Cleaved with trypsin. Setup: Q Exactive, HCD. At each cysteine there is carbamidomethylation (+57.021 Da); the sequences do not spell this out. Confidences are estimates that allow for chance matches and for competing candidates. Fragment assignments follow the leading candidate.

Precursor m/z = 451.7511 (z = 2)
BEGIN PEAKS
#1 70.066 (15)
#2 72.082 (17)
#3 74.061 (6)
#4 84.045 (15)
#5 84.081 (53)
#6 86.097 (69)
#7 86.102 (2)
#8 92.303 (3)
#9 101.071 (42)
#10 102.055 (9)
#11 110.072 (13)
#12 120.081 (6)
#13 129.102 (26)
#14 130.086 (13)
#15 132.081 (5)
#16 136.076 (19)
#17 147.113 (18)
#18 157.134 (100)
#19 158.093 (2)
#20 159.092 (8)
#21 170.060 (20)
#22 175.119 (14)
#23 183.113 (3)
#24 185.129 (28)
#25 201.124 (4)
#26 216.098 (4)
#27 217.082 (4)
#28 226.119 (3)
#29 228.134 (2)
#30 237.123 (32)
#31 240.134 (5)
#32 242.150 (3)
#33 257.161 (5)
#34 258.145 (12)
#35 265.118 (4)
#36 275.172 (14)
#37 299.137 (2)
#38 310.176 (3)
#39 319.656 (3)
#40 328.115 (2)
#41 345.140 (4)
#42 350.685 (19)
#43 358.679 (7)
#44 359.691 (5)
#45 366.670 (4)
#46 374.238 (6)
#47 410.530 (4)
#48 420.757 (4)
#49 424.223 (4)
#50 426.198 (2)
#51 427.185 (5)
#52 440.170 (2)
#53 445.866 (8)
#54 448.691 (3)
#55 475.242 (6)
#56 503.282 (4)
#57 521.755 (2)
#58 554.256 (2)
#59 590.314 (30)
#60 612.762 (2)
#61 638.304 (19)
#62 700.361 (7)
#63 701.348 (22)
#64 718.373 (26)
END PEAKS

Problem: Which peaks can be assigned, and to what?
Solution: 72.082 immonium V; 84.045 immonium E-H2O; 84.081 immonium K-NH3; 86.097 immonium L/I; 101.071 immonium Q; 102.055 immonium E; 129.102 y1-H2O; 130.086 y1-NH3; 147.113 y1; 157.134 a2; 185.129 b2; 216.098 int(QS); 217.082 int(SE); 228.134 int(VQ); 242.150 int(LQ); 257.161 y2-H2O; 258.145 y2-NH3; 275.172 y2; 345.140 int(QSE); 350.685 y6-H2O++; 359.691 y6++; 374.238 y3; 503.282 y4; 590.314 y5; 700.361 y6-H2O; 701.348 y6-NH3; 718.373 y6

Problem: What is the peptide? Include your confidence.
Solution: ALQSEVQK (99%)

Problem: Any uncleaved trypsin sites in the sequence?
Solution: No.